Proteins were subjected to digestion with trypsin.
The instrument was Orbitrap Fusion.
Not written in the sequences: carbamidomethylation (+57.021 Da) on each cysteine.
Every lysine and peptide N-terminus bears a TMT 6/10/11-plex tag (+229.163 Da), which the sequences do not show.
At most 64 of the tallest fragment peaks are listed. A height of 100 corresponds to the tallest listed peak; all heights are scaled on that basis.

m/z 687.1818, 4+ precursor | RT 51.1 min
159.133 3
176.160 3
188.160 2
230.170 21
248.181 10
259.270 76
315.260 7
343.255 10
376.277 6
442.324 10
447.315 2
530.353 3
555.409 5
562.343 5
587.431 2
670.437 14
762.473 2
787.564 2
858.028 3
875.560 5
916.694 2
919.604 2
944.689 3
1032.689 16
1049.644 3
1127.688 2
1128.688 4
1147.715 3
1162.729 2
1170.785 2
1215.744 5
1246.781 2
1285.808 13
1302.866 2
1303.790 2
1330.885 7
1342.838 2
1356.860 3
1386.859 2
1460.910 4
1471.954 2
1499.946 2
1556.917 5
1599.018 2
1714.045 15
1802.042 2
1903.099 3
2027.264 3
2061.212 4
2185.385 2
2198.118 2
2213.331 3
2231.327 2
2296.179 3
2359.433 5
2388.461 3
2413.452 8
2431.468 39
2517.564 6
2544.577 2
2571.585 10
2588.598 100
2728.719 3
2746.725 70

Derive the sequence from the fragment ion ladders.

The precursor's neutral mass is 2744.698 Da, given m/z 687.1818 and charge 4+.

y ions: C-terminus first, starting mass water plus a proton (19.018):
y1 376.277: +357.259 = K(+229.16)
y? 562.343: +186.066 = a gap, perhaps W, or A + D, or E + G
y? 919.604: +357.261 = K(+229.16)
y? 1032.689: +113.085 = L/I
y? 1147.715: +115.026 = D
y? 1246.781: +99.066 = V
y? 1460.910: +214.129 = a gap, perhaps L/I + T
y? 1802.042: +341.132 = residues not identified by this step
Beyond the last y ion, up to the whole peptide (MH+): 943.66 = a mass that would fit K(+229.16) + K(+229.16), after taking off the terminal +229.16

Starting from a proton (1.007), the b series reads from the N-terminus:
b1 587.431: +586.424 = K(+229.16) with the terminal +229.16
b2 944.689: +357.258 = K(+229.16)
b4 1170.785: +226.096 = a gap, perhaps E + P
b5 1285.808: +115.023 = D
b6 1386.859: +101.051 = T
b7 1499.946: +113.087 = L/I
b8 1599.018: +99.072 = V
b9 1714.045: +115.027 = D

So far the sequence reads KK<226.096>DTLVDLK<186.066>K, with masses in place of the unread parts. L stands for leucine or isoleucine, which have the same mass.

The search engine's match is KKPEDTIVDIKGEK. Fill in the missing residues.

226.096 = PE (calculated 226.095)
186.066 = GE (calculated 186.064)
Its calculated mass is 2744.703 Da, and the precursor gives 2744.698.

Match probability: 0.99
Fragment matches:
230.170 → whole tag
376.277 → y1
562.343 → y3
587.431 → b1
916.694 → a2
919.604 → y4
944.689 → b2
1032.689 → y5
1147.715 → y6
1170.785 → b4
1246.781 → y7
1285.808 → b5
1342.838 → y8-NH3
1386.859 → b6
1460.910 → y9
1471.954 → a7
1499.946 → b7
1599.018 → b8
1714.045 → b9
1802.042 → y12